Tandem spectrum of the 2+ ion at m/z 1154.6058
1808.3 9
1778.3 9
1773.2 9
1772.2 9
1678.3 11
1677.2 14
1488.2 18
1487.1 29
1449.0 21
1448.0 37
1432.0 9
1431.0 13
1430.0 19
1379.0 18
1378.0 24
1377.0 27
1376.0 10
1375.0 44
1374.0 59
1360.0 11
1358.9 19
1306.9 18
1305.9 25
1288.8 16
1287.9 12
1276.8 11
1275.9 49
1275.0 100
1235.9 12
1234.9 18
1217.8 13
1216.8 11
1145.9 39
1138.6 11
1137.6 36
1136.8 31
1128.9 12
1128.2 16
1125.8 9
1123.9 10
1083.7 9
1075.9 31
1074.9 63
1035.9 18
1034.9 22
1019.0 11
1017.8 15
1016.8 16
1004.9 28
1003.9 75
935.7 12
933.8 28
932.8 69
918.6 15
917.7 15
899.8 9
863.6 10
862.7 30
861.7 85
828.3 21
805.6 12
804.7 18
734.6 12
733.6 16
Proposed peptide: QATTETW(kyn)LVEAAAAGATILTGTK
How sure: 85%
Close rivals: anything else - 15%
PTMs: oxidation to kynurenine on W7 | Formula: C100H166N26O36 | Monoisotopic mass: 2307.1958 Da | Precursor error: +0.5 ppm | Cleavages seen: 10 of 22 | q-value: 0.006 | Neutral mass: 2307.197 Da
Interpreted peaks: y7 733.6, y9 861.7, y10 932.8, y11 1003.9, y12 1074.9, y14 1275.0, y15 1374.0, y16 1487.1, y17 1677.2, y18 1778.3, b8 935.7, b9 1034.9, b11 1234.9, b12 1305.9, b13 1377.0, b14 1448.0, y13-NH3 1128.9, b8-H2O 917.7, b8-NH3 918.6, b9-H2O 1016.8, b11-H2O 1216.8, b11-NH3 1217.8, b12-H2O 1287.9, b12-NH3 1288.8, b13-H2O 1358.9, b14-H2O 1430.0, b18-H2O 1772.2, y8 or b7-H2O 804.7, y9 M+1 862.7, y10 M+1 933.8, y11 M+1 1004.9, b9 M+1 1035.9, y12 M+1 1075.9, b11 M+1 1235.9, y14 M+1 1275.9, b12 M+1 1306.9, b13-H2O M+1 1360.0, y15 M+1 1375.0, b13 M+1 1378.0, b14 M+1 1449.0, y16 M+1 1488.2, y17 M+1 1678.3, b18-H2O M+1 1773.2

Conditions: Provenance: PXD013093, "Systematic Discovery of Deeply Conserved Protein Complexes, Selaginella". This one is from Selaginella moellendorffii. Recorded for this sample: run type: fraction series; material: green tissue; extract: native protein extract, size exclusion chromatography; fraction: SEC fraction 20. Cleaved with trypsin. Source instrument: Orbitrap Fusion Lumos. Low-resolution MS/MS; allow 0.5 m/z on fragment masses.